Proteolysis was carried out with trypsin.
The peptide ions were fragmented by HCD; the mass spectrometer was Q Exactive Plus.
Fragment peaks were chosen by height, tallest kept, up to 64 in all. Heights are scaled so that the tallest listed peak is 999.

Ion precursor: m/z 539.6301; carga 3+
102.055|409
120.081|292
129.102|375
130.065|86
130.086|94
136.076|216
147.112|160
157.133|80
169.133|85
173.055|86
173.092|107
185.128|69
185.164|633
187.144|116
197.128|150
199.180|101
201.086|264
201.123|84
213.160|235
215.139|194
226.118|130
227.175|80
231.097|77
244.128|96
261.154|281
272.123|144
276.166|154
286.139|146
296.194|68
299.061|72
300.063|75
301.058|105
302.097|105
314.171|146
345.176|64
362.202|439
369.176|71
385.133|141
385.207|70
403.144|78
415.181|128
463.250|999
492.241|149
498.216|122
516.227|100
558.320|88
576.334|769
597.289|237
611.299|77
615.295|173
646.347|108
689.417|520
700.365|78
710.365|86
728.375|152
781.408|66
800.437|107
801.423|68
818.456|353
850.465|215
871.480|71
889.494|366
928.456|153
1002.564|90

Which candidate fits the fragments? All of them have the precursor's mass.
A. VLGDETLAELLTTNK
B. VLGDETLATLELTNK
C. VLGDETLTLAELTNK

A
The number of matched b and y ions is 13 for A, 10 for B and 9 for C.

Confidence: secure, 99%
Peak identities:
y4: 463.250
y5: 576.334
a2: 185.164
y6: 689.417
y3: 362.202
imm(E): 102.055
y1-H2O: 129.102
y8: 889.494
y7: 818.456
y2: 261.154
internal AE: 201.086
b6-H2O: 597.289
b2: 213.160
internal TL: 215.139
b6: 615.295
y1: 147.112
b9: 928.456
b7: 728.375
internal TL-H2O: 197.128
internal LAE: 314.171
internal LGD: 286.139
internal LGDE: 415.181
internal TL-CO: 187.144
y3-NH3^2+: 173.092
internal GDE: 302.097
internal LL-CO: 199.180
y2-NH3: 244.128
y1-NH3: 130.086
y5-H2O: 558.320
internal GD: 173.055
b7-H2O: 710.365
internal LA-CO: 157.133
internal LL: 227.175
internal GDET: 403.144
internal ET: 231.097
y8-H2O: 871.480
b4: 385.207
internal LA: 185.128
y7-NH3: 801.423
b8-H2O: 781.408
y3-NH3: 345.176